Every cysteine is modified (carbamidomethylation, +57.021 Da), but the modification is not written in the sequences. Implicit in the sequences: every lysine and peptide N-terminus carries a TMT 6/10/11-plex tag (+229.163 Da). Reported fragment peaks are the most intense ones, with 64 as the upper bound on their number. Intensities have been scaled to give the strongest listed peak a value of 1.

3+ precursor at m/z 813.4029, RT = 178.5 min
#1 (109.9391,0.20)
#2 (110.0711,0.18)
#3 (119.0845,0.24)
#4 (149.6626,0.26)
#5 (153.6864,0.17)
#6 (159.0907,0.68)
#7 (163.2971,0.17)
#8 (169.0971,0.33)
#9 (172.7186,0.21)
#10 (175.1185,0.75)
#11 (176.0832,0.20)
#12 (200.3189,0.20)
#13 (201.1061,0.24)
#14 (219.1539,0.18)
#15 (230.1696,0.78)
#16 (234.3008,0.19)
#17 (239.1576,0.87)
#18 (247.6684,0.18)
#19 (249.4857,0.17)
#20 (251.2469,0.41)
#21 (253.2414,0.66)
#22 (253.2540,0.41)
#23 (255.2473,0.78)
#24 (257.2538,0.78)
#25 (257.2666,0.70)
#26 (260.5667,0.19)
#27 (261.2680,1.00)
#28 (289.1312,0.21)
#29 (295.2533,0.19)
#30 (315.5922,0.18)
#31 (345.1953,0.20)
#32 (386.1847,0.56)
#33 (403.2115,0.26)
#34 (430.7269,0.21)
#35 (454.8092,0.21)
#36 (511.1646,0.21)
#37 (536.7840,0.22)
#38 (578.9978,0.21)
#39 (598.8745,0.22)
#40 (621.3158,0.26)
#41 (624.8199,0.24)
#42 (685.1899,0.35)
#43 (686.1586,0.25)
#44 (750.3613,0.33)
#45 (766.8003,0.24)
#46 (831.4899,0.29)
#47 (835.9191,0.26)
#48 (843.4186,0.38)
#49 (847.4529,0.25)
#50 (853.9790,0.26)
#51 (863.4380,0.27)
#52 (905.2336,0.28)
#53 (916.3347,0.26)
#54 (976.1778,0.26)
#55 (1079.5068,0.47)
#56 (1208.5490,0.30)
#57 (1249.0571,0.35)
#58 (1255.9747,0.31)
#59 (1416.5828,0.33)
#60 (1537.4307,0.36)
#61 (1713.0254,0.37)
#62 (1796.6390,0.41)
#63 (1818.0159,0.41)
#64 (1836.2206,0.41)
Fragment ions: [(159.09, "immonium W"), (175.12, "y(1)"), (230.17, "tag ion"), (289.13, "y(2)-NH3"), (386.18, "y(3)-NH3"), (403.21, "y(3)"), (430.73, "b(5)²⁺"), (621.32, "y(5)"), (750.36, "y(6)"), (835.92, "b(12)-H2O²⁺"), (843.42, "b(5)-NH3"), (863.44, "y(7)"), (1079.51, "y(9)"), (1208.55, "y(10)")]
Top hit: MDRLDWIAESELEFAPMR
Confidence in the match: 0.90
Other candidates: none in contention
Modifications: only the fixed ones | Formula: C105[13C]4H169N26[15N]O32S2 | Calculated monoisotopic mass: 2437.1973 Da | Intensity explained: 26% | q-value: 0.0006 | Species: Mytilus galloprovincialis | Measured neutral mass: 2437.187 Da | Order taken from the database: M1-D5, W6-A8, S10-E11, F14-A15, P16-M17

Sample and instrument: Species sampled: Mytilus galloprovincialis. Recorded for this sample: material: oocytes; multiplexed conditions: seawater control, DMSO 1.5 M, ethylene glycol 1.5 M, each cryoprotectant with flash freezing or monitored slow freezing; fraction: 5. The sample was digested using trypsin. Note that the instrument was LTQ Orbitrap Elite.